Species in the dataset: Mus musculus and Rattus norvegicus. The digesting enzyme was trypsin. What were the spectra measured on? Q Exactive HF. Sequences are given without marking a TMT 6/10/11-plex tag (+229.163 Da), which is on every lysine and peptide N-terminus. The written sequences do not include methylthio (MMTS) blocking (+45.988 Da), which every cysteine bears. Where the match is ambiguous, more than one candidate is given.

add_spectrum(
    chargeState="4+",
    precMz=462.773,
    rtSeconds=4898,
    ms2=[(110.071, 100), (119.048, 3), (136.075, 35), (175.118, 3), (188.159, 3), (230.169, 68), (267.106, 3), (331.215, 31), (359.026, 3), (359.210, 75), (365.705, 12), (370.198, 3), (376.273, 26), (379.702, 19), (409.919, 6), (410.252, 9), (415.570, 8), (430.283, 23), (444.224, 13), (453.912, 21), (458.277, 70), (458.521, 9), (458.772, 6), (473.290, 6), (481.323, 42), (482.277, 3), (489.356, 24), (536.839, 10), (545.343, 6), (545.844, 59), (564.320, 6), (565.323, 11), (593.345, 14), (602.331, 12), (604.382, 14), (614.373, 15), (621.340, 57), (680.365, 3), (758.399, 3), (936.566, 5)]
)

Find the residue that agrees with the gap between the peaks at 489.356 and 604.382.
A gap of 115.026 fits aspartate (D), residue mass 115.027.

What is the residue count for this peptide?
A total of 9 residues.

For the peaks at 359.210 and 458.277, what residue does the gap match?
With a residue mass of 99.068, valine (V) matches the gap of 99.067.

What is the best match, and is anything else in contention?
1) EVYHEKDIK: 0.99

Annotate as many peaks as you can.
110.071 = immonium H, 136.075 = immonium Y, 230.169 = cleaved tag, 267.106 = int(HE), 331.215 = a1, 359.210 = b1, 376.273 = y1, 379.702 = b4(2+), 409.919 = y6(3+), 410.252 = y6(3+) isotope, 415.570 = b6(3+), 430.283 = a2, 444.224 = b5(2+), 453.912 = b7(3+), 458.277 = b2, 458.521 = parent-NH3(4+), 458.772 = parent-NH3(4+) isotope, 473.290 = int(KD), 481.323 = y4(2+), 489.356 = y2, 536.839 = y5-H2O(2+), 545.844 = y5(2+), 593.345 = a3, 602.331 = int(EKD), 604.382 = y3, 614.373 = y6(2+), 621.340 = b3, 680.365 = b7(2+), 758.399 = b4

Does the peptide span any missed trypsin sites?
1, on the C-terminal side of K6.